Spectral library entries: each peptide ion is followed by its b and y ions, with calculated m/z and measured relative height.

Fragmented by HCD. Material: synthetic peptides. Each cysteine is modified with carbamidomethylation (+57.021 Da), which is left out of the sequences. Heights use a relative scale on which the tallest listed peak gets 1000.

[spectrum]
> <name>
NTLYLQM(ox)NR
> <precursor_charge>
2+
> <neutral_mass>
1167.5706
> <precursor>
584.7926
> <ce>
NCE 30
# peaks
175.119 / 30 = y1; 216.098 / 460 = b2; 289.162 / 50 = y2; 329.182 / 250 = b3; 339.174 / 40 = y5++; 420.705 / 70 = y6++; 436.197 / 120 = y3; 477.247 / 30 = y7++
492.245 / 50 = b4; 564.256 / 400 = y4; 677.340 / 620 = y5; 840.403 / 1000 = y6; 953.487 / 410 = y7

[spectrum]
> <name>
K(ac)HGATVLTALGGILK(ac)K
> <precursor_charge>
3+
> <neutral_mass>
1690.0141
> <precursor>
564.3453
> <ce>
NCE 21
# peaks
147.113 / 80 = y1; 317.218 / 60 = y2; 329.218 / 10 = y6++; 375.219 / 50 = b7++; 385.760 / 110 = y7++; 421.279 / 40 = y8++; 425.743 / 200 = b8++; 430.302 / 80 = y3
461.261 / 360 = b9++; 471.803 / 50 = y9++; 517.803 / 200 = b10++; 528.345 / 10 = y10++; 543.386 / 40 = y4; 546.314 / 140 = b11++; 574.825 / 70 = b12++; 600.408 / 280 = y5
631.367 / 50 = b13++; 636.346 / 90 = b6; 657.429 / 1000 = y6; 687.909 / 20 = b14++; 749.430 / 100 = b7; 770.513 / 250 = y7; 772.962 / 70 = b15++; 841.551 / 80 = y8
850.478 / 60 = b8; 921.515 / 300 = b9; 942.598 / 60 = y9; 1034.599 / 10 = b10; 1148.642 / 10 = b12

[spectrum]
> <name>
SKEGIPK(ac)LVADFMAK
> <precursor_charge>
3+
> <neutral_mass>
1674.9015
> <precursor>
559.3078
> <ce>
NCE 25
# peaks
147.113 / 20 = y1; 216.134 / 50 = b2; 218.150 / 30 = y2; 341.665 / 10 = y6++; 345.177 / 10 = b3; 349.190 / 20 = y3; 391.199 / 110 = y7++; 391.724 / 330 = b7++
402.198 / 10 = b4; 447.741 / 20 = y8++; 448.266 / 240 = b8++; 496.259 / 70 = y4; 497.800 / 80 = b9++; 515.282 / 360 = b5; 532.794 / 10 = y9++; 533.319 / 20 = b10++
581.320 / 1000 = y10++; 611.286 / 150 = y5; 612.335 / 30 = b6; 666.373 / 20 = y12++; 682.323 / 570 = y6; 781.391 / 630 = y7; 782.441 / 280 = b7; 894.475 / 360 = y8
895.525 / 230 = b8; 1064.581 / 20 = y9; 1161.634 / 20 = y10

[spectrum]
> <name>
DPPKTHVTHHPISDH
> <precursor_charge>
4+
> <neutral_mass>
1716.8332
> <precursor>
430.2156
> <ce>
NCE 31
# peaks
156.077 / 333 = y1; 213.087 / 101 = b2; 271.104 / 81 = y2; 284.640 / 748 = y5++; 338.674 / 20 = b6++; 348.174 / 30 = y9+++; 353.169 / 232 = y6++; 358.136 / 313 = y3
393.860 / 20 = y10+++; 421.699 / 61 = y7++; 427.543 / 30 = y11+++; 438.235 / 10 = b4; 470.241 / 172 = y12+++; 471.220 / 182 = y4; 472.223 / 162 = y8++; 483.253 / 20 = b13+++
502.592 / 1000 = y13+++; 507.262 / 51 = b9++; 521.757 / 131 = y9++; 534.943 / 91 = y14+++; 568.273 / 677 = y5; 575.791 / 20 = b10++; 590.286 / 81 = y10++; 640.810 / 212 = y11++
676.341 / 61 = b6; 704.858 / 51 = y12++; 705.331 / 101 = y6; 753.384 / 20 = y13++; 943.438 / 20 = y8; 1013.516 / 10 = b9

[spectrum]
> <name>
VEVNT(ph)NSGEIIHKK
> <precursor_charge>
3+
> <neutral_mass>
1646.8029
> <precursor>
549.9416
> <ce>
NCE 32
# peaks
147.113 / 370 = y1; 229.118 / 1000 = b2; 275.208 / 310 = y2; 412.267 / 410 = y3; 456.269 / 80 = y8++; 513.291 / 70 = y9++; 525.351 / 300 = y4; 638.435 / 180 = y5
660.819 / 110 = y11++; 710.353 / 420 = y12++; 774.875 / 100 = y13++; 824.499 / 240 = y7; 911.531 / 270 = y8; 1025.574 / 150 = y9

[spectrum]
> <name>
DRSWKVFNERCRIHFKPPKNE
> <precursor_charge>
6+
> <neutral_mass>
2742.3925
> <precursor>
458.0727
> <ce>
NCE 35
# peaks
148.060 / 1000 = y1; 244.129 / 60 = y4++; 258.142 / 20 = b6+++; 262.103 / 180 = y2; 272.135 / 250 = b2; 273.127 / 60 = b4++; 292.656 / 430 = y5++; 337.174 / 60 = b5++
356.703 / 20 = y6++; 359.167 / 440 = b3; 386.709 / 270 = b6++; 390.198 / 170 = y3; 460.243 / 50 = b7++; 487.251 / 640 = y4; 498.767 / 30 = y8++; 517.264 / 610 = b8++
545.247 / 660 = b4; 545.604 / 50 = b12+++; 555.309 / 30 = y9++; 570.967 / 180 = y13+++; 583.298 / 40 = b13+++; 584.304 / 570 = y5; 608.981 / 100 = y14+++; 628.985 / 300 = b14+++
658.004 / 110 = y15+++; 673.342 / 280 = b5; 678.008 / 80 = b15+++; 691.027 / 40 = y16+++; 720.706 / 50 = b16+++; 855.946 / 30 = y13++

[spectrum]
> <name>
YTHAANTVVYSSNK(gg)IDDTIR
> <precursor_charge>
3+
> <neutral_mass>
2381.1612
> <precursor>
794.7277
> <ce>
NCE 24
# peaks
175.119 / 219 = y1; 389.251 / 328 = y3; 402.177 / 375 = b3; 429.709 / 172 = b8++; 473.214 / 219 = b4; 479.243 / 203 = b9++; 487.767 / 234 = y7++; 504.278 / 234 = y4
544.251 / 203 = b5; 544.788 / 187 = y8++; 619.305 / 812 = y5; 631.820 / 547 = y10++; 658.294 / 344 = b6; 704.828 / 141 = b13++; 713.352 / 593 = y11++; 732.389 / 937 = y6
759.342 / 469 = b7; 762.886 / 391 = y12++; 825.897 / 359 = b14++; 858.410 / 609 = b8; 882.439 / 156 = b15++; 955.484 / 500 = y16++; 957.479 / 1000 = b9; 974.527 / 281 = y7
991.003 / 328 = y17++; 1059.532 / 328 = y18++; 1088.569 / 359 = y8; 1120.542 / 391 = b10; 1175.601 / 547 = y9; 1207.574 / 234 = b11; 1262.634 / 484 = y10; 1408.649 / 172 = b13
1425.697 / 406 = y11

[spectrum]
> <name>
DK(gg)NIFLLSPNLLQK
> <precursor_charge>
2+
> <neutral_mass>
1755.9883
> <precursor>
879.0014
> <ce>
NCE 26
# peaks
147.113 / 50 = y1; 275.171 / 90 = y2; 358.172 / 190 = b2; 388.255 / 90 = y3; 472.215 / 210 = b3; 501.340 / 30 = y4; 585.299 / 500 = b4; 615.382 / 10 = y5
685.377 / 20 = b11++; 712.435 / 490 = y6; 732.367 / 260 = b5; 799.467 / 1000 = y7; 805.949 / 10 = b13++; 821.488 / 80 = y13++; 845.452 / 310 = b6; 912.551 / 610 = y8
958.536 / 460 = b7; 1025.635 / 510 = y9; 1045.568 / 230 = b8; 1172.704 / 970 = y10; 1256.663 / 10 = b10; 1285.788 / 180 = y11; 1369.747 / 50 = b11; 1399.831 / 290 = y12
1482.832 / 60 = b12; 1610.890 / 30 = b13

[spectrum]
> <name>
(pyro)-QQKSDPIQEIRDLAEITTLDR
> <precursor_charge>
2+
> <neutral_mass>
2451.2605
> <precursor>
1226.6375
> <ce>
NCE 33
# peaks
175.119 / 240 = y1; 290.146 / 10 = y2; 504.278 / 10 = y4; 570.252 / 50 = b5; 605.325 / 20 = y5; 708.396 / 20 = y12++; 718.409 / 50 = y6; 780.389 / 10 = b7
918.489 / 20 = y8; 942.015 / 1000 = y16++; 1031.573 / 70 = y9; 1037.490 / 10 = b9; 1146.600 / 20 = y10; 1421.702 / 30 = b12; 1734.866 / 10 = b15

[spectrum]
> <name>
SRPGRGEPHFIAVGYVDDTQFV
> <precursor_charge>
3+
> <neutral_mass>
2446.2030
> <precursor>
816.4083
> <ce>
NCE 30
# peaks
118.086 / 80 = y1; 244.140 / 40 = b2; 265.155 / 630 = y2; 370.694 / 100 = b7++; 393.213 / 40 = y3; 487.749 / 110 = b9++; 561.284 / 150 = b10++; 617.826 / 250 = b11++
653.344 / 300 = b12++; 702.878 / 480 = b13++; 731.389 / 390 = b14++; 740.380 / 70 = b7; 812.921 / 780 = b15++; 862.455 / 510 = b16++; 919.968 / 520 = b17++; 977.482 / 790 = b18++
1028.006 / 270 = b19++; 1092.035 / 1000 = b20++; 1165.569 / 50 = b21++

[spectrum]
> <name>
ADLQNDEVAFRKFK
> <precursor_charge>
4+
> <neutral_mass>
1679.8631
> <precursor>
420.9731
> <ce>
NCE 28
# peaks
147.113 / 186 = y1; 187.071 / 233 = b2; 266.166 / 12 = y6+++; 294.181 / 81 = y2; 300.155 / 244 = b3; 363.227 / 128 = y5++; 398.745 / 1000 = y6++; 422.276 / 23 = y3
428.214 / 116 = b4; 448.279 / 1000 = y7++; 498.940 / 23 = y12+++; 512.801 / 488 = y8++; 542.257 / 47 = b5; 570.314 / 291 = y9++; 578.377 / 35 = y4; 627.336 / 233 = y10++
657.284 / 47 = b6; 691.365 / 81 = y11++; 694.352 / 535 = b12++; 725.446 / 81 = y5; 796.483 / 151 = y6; 895.551 / 23 = y7